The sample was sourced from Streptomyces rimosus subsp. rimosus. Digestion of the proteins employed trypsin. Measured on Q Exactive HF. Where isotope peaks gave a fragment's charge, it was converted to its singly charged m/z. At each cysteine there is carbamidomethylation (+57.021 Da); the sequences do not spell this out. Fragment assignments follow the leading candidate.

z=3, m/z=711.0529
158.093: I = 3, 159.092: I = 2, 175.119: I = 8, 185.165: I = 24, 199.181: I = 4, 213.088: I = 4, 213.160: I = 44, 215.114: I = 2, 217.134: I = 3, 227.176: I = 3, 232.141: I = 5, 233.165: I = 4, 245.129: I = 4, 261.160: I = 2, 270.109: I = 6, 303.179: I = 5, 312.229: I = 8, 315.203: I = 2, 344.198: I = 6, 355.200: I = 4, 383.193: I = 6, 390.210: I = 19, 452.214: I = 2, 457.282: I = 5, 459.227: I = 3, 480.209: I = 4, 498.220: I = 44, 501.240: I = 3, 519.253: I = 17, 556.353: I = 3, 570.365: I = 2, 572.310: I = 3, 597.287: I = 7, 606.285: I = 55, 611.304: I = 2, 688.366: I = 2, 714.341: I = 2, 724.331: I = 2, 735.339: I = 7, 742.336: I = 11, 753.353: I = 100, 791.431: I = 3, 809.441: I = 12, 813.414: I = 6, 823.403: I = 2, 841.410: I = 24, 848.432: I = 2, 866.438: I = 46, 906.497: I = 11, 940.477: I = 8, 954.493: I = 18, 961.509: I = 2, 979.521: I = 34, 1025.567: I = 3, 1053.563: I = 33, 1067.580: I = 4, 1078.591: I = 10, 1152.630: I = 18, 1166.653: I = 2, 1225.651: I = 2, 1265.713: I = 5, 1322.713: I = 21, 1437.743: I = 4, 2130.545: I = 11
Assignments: {"y1 +R": 175.119, "y2 +G": 232.141, "y3 +A": 303.179, "y4 +S": 390.210, "y5 +E": 519.253, "y6 +S": 606.285, "y7 +F": 753.353, "y8 +L": 866.438, "y9 +L": 979.521, "y10 +V": 1078.591, "y11 +F": 1225.651, "y12 +P": 1322.713, "y13 +D": 1437.743, "b2 +IV": 213.160, "b3 +V": 312.229, "b8": 809.441, "b9 +P": 906.497, "b10 +F": 1053.563, "b11 +V": 1152.630, "b12 +L": 1265.713, "y1-17": 158.093, "y2-17": 215.114, "y5-18": 501.240, "y7-18": 735.339, "y8-18": 848.432, "y9-18": 961.509, "b8-18": 791.431, "a2": 185.165, "a10": 1025.567, "int(LL-28)": 199.181, "int(PD)": 213.088, "int(PF-28)": 217.134, "int(LL)": 227.176, "int(LF-28)": 233.165, "int(PF)": 245.129, "int(LF)": 261.160, "int(PDG)": 270.109, "int(PFV)": 344.198, "int(PDGL)": 383.193, "int(PFVL)": 457.282, "int(DPFV)": 459.227, "int(PDGLD)": 498.220, "int(PFVLL)": 570.365}
Suggested sequence: IVVPDGLDPFVLLFSESAGR
Confidence: 99%
Other candidates: none
PTMs: none | Calculated monoisotopic mass: 2130.1361 Da | Error: +0.4 ppm | Matched intensity: 83% | Bonds covered: 15 of 19 | Protein match: Phosphoribosylformylglycinamidine synthase subunit PurL (purL, A0ABY3Z3V4) | Residues: 669-688 | Organism: Streptomyces rimosus | Precursor neutral mass: 2130.137 Da | Residues the ladder does not order: I1-V2, P4-L7